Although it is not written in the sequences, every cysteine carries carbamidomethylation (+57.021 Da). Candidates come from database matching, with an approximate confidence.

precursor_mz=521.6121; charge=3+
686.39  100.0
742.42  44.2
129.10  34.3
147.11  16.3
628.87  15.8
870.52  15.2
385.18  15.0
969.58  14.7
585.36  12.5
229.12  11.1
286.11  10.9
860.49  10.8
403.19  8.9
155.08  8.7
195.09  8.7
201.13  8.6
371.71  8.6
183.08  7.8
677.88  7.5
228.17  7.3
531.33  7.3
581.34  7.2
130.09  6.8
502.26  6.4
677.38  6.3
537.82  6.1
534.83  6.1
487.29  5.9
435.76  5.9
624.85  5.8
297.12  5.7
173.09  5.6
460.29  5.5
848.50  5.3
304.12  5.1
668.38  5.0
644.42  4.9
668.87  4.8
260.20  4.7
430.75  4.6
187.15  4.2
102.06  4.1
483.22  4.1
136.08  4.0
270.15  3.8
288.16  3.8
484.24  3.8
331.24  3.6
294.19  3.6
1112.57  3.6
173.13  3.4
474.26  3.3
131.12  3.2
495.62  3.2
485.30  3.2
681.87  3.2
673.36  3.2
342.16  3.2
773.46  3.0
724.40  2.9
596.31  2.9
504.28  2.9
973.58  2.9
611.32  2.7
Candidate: EANSSTLSELAGQKK
ID confidence: 99%
Mods: none
Formula: C64H111N19O26
Mass error: +12.6 ppm
Cleavages seen: 10 of 14
Precursor neutral mass: 1561.814 Da
Residues the ladder does not order: E1-A2, G12-K14
Fragment matches:
| m/z | ion |
|---|---|
| 147.11 | y1 |
| 460.29 | y4 |
| 531.33 | y5 |
| 644.42 | y6 |
| 773.46 | y7 |
| 860.49 | y8 |
| 430.75 | y8(2+) |
| 973.58 | y9 |
| 487.29 | y9(2+) |
| 537.82 | y10(2+) |
| 624.85 | y12(2+) |
| 681.87 | y13(2+) |
| 129.10 | y1-18 |
| 130.09 | y1-17 |
| 673.36 | y13-17(2+) |
| 183.08 | b2-18 |
| 297.12 | b3-18 |
| 102.06 | a1 |
| 173.09 | a2 |

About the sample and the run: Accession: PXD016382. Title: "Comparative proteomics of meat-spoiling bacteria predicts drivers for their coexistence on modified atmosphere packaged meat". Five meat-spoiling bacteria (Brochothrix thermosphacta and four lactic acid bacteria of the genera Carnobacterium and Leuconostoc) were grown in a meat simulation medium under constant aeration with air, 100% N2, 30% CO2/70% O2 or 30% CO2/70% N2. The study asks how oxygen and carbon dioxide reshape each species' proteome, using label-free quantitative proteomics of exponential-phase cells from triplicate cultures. Conditions of this sample: material: bacterial cells; medium: meat simulation medium; time: exponential growth phase. Digestion of the proteins employed trypsin. The mass spectrometer used was Q Exactive HF-X, with HCD as the fragmentation method.